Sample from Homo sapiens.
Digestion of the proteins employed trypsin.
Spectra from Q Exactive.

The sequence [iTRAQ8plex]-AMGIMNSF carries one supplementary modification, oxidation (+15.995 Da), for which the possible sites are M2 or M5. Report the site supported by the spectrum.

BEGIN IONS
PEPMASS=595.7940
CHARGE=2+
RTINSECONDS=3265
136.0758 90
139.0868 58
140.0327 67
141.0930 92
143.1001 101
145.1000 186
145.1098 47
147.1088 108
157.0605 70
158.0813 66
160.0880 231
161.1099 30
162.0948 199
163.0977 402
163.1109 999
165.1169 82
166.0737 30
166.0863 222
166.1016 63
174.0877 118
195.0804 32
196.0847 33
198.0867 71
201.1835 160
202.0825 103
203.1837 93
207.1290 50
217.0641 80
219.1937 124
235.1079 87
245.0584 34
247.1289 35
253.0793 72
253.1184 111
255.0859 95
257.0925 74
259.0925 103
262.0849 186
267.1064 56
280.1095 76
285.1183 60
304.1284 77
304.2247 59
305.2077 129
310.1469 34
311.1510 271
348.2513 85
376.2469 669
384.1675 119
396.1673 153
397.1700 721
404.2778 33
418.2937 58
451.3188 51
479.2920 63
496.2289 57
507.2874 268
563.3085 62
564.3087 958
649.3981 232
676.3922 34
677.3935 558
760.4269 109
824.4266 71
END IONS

The signal assigned to b2+ at 507.2874, b3+ at 564.3087 and b4+ at 677.3935 is compatible with M5 and not with M2. With the modification at M5, the peptide reads [iTRAQ8plex]-AMGIM[Oxidation]NSF.

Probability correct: 0.99
Peak annotations: 166.0863 y1+; 253.1184 y2+; 376.2469 b1+; 507.2874 b2+; 564.3087 b3+; 677.3935 b4+; 824.4266 b5+; 235.1079 y2-H2O+; 760.4269 b5-CH4SO+; 348.2513 a1+; 479.2920 a2+; 649.3981 a4+